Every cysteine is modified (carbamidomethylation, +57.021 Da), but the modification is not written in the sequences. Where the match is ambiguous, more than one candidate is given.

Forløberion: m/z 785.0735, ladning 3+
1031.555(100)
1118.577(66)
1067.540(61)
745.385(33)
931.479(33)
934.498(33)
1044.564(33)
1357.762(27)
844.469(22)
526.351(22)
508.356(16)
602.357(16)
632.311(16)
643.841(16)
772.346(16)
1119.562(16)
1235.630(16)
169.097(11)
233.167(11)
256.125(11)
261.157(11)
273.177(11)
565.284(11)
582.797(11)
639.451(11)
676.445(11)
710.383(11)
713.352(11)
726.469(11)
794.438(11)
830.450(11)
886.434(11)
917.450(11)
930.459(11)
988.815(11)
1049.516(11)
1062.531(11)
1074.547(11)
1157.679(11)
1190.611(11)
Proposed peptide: FLGYTASLVDPASPGQFDQVLK 90%
Mods: none
Explained intensity: 44%
Cleavages seen: 6 of 21
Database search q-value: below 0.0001
Residues the ladder does not order: F1-L2, G3-D10, P11-A12, G15-F17, D18-K22
Matched peaks:
169.097 → int PA
233.167 → a2
261.157 → b2
602.357 → y5
643.841 → y12^2
934.498 → y8
1031.555 → y9
1049.516 → b10-H2O
1067.540 → b10
1118.577 → y10
1235.630 → b12
Further peaks fit a co-eluting peptide: IVVTLLSVLNQEGGK, 2+, precursor 785.46. Ions: y7 745.385, y9 931.479, y10 1044.564, y13 1357.762

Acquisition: Sample details: organism: Schwanniomyces etchellsii; strain: CECT 11406; material: yeast cells. Enzymatic digestion was performed using trypsin. The peptides were measured on TripleTOF 6600+.